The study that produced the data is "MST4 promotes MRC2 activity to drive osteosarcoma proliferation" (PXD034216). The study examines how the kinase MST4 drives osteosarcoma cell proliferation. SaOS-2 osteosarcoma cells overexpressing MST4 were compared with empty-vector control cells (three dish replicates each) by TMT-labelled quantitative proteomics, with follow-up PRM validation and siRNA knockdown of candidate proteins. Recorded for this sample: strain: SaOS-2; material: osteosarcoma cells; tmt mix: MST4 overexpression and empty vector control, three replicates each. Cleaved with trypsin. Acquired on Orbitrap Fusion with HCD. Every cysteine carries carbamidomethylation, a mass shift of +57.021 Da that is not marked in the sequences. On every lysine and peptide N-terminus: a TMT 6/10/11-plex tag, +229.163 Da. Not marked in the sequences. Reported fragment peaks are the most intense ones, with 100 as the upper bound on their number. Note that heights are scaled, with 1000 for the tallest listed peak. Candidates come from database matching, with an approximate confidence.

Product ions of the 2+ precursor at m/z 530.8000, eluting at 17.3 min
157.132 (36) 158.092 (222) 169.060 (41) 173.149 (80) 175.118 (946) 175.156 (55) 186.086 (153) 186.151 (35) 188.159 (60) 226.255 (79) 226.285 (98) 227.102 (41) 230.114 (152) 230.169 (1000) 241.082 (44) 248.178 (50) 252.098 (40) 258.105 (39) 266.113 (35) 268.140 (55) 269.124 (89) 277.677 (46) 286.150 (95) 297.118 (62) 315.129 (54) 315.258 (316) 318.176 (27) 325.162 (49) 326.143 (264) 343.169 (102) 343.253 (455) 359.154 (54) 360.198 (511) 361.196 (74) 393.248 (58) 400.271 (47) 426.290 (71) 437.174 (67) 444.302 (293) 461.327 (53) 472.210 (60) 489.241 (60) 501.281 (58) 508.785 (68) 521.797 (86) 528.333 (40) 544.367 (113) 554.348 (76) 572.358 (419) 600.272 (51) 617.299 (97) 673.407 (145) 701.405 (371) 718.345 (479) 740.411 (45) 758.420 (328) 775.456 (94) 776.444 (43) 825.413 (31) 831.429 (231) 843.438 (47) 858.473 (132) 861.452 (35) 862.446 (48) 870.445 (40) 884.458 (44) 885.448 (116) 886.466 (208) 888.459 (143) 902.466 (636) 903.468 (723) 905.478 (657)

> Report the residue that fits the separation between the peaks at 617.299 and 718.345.
They sit 101.046 apart, and that matches threonine (T) (residue mass 101.048).

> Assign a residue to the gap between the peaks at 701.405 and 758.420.
The residue matching the gap of 57.015 is glycine (G), residue mass 57.021.

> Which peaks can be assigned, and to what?
y_1 +R: 175.118
y_3 +GQ: 360.198
y_4 +E: 489.241
y_5 +Q: 617.299
y_6 +T: 718.345
b_1 +I: 343.253
b_2 +T: 444.302
b_3 +Q: 572.358
b_4 +E: 701.405
b_5 +G: 758.420
y_1-NH3: 158.092
y_2-NH3: 286.150
y_3-NH3: 343.169
y_4-NH3: 472.210
y_5-NH3: 600.272
b_2-H2O: 426.290
b_3-H2O: 554.348
b_5-H2O: 740.411
a_1: 315.258
a_3: 544.367
a_4: 673.407
precursor-H2O 2+: 521.797
int GQ: 186.086
int TQ: 230.114
int QE: 258.105
int QEG-H2O: 297.118
int QEG: 315.129
int TQE: 359.154
whole tag: 230.169

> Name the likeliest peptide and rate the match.
ITQEGQR
Estimated probability: 99%

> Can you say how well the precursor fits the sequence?
theoretical_mz=530.8011; error=-2.0 ppm.

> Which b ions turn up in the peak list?
b1, b2, b3, b4 and b5.